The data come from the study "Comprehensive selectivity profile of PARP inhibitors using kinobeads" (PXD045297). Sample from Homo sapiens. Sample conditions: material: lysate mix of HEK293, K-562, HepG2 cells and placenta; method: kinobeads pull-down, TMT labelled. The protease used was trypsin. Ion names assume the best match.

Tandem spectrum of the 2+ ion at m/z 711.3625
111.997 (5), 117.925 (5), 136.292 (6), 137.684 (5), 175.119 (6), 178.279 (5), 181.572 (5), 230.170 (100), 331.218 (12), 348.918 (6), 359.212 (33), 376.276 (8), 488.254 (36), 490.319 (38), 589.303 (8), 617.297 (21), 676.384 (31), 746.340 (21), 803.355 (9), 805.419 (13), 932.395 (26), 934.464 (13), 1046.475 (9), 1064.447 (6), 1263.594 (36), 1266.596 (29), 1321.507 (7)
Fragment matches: 230.170 whole tag | 331.218 a1 | 359.212 b1 | 376.276 y1 | 488.254 b2 | 490.319 y3 | 589.303 a3 | 617.297 b3 | 676.384 y5 | 746.340 b4 | 803.355 b5 | 805.419 y6 | 932.395 b6 | 934.464 y7 | 1046.475 y8-NH3
Peptide call: [TMT6plex]-EEEEGEGGK[TMT6plex], near certain
Modified residues: a TMT 6/10/11-plex tag on the N-terminus and a TMT 6/10/11-plex tag on K9 | Elemental formula: C53[13C]8H98N12[15N]2O24 | Theoretical neutral mass: 1420.7087 Da | Precursor mass error: +1.2 ppm | Bond coverage: 7 of 8 | Taxon: Homo sapiens | Cleavage: one end was not made by the enzyme | Order taken from the database: none